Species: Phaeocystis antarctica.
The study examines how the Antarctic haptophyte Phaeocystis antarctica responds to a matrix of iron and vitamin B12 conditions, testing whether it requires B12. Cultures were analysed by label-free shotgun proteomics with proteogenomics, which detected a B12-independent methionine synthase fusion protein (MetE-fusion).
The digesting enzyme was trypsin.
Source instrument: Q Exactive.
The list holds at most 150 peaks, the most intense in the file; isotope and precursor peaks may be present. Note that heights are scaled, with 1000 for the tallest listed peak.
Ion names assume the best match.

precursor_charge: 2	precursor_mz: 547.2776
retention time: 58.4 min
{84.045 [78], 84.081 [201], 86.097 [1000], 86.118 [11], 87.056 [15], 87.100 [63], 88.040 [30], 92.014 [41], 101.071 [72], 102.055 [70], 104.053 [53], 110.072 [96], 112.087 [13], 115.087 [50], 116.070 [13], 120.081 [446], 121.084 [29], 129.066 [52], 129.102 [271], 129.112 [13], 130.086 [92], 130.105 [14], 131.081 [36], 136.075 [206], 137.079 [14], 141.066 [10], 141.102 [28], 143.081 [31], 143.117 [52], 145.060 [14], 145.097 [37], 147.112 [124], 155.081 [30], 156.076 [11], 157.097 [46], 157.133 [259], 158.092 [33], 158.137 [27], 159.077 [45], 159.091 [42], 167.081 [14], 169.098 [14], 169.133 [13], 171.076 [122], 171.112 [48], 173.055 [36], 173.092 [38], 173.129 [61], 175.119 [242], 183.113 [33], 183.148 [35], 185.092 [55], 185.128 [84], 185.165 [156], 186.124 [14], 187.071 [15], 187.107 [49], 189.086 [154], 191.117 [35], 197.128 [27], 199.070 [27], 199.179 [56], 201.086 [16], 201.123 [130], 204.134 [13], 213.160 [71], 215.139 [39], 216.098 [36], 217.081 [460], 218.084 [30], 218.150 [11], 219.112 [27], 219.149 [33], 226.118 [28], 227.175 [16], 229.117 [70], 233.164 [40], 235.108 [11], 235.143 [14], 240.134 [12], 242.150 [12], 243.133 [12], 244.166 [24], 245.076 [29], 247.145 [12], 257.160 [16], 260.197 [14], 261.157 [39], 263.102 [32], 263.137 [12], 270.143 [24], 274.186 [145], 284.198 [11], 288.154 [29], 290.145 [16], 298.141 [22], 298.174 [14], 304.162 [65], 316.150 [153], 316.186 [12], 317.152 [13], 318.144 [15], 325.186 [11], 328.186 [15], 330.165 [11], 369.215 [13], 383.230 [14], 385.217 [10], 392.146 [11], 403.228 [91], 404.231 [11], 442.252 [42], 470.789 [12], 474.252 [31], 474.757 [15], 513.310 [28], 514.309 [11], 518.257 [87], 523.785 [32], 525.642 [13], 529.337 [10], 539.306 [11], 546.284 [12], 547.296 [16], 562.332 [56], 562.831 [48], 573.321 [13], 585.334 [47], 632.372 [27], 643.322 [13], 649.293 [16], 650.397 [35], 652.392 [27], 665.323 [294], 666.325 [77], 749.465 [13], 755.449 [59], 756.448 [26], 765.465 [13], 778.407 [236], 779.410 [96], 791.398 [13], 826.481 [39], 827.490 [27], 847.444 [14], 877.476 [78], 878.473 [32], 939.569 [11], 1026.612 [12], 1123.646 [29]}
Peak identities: 84.045 E-H2O immonium | 86.097 L/I immonium | 87.100 L/I immonium iso1 | 88.040 D immonium | 102.055 E immonium | 112.087 R-NH3 immonium | 120.081 F immonium | 121.084 F immonium iso1 | 129.112 R immonium | 158.092 y(1)-NH3+ | 175.119 y(1)+ | 185.165 internal VL-CO | 189.086 a(2)+ | 199.070 b(2)-H2O+ | 201.123 internal EV-CO | 213.160 internal VL | 217.081 b(2)+ | 218.084 b(2)+ iso1 | 229.117 internal EV | 233.164 internal LF-CO | 235.108 internal FD-CO | 245.076 internal DE | 257.160 y(2)-NH3+ | 261.157 internal LF | 263.102 internal FD | 274.186 y(2)+ | 288.154 a(3)+ | 298.141 b(3)-H2O+ | 316.150 b(3)+ | 317.152 b(3)+ iso1 | 328.186 internal DVL | 385.217 y(3)-H2O+ | 392.146 internal FDE | 403.228 y(3)+ | 404.231 y(3)+ iso1 | 518.257 y(4)+ | 665.323 y(5)+ | 666.325 y(5)+ iso1 | 778.407 y(6)+ | 779.410 y(6)+ iso1 | 877.476 y(7)+ | 878.473 y(7)+ iso1
Rank 1: TDVLFDEVR
How sure: secure
Close rivals: none in contention
Modifications: none
Error: -4.1 ppm
Intensity explained: 54%
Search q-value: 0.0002
Source protein: aconitate hydratase (PANT1444_LOCUS17584, A0A7S0HWX6)
Protein positions: 364-372
Species: Phaeocystis antarctica
Neutral mass: 1092.541 Da